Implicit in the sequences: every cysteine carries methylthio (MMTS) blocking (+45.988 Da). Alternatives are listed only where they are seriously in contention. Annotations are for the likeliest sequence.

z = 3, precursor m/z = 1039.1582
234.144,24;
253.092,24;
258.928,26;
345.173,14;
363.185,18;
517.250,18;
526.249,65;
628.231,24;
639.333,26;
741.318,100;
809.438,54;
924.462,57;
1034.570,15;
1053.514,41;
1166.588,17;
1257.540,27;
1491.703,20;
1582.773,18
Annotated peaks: 234.144 = y2 +SK; 363.185 = y3 +E; 526.249 = y4 +Y; 639.333 = y5 +I; 809.438 = y7 +GI; 924.462 = y8 +N[Deamidated]; 1053.514 = y9 +E; 1166.588 = y10 +L; 253.092 = b2 +DH; 628.231 = b5 +PDY; 741.318 = b6 +I; 1257.540 = b11; 345.173 = y3-H2O; 1491.703 = y26-H2O++
Sequence: DHPDYIPGTFNIYSSQNLEN[Deamidated]GIIYESK (firm, 99%)
Modifications: deamidation on N20; Error: +2.2 ppm; Share of listed intensity explained: 87%; Bonds covered: 12 of 26; Protein's organism: Saccharomyces cerevisiae; Neutral mass: 3114.453 Da; Order not shown by the fragments: D1-H2, P3-Y5, P7-N11, I12-N17, G21-I22, S26-K27

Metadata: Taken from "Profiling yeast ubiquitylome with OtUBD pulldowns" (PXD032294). The sample was sourced from Saccharomyces cerevisiae. The sample: material: whole cell lysate, affinity pulldown eluate; medium: YPD; time: mid-exponential phase. The protease used was trypsin. MS instrument: Q Exactive.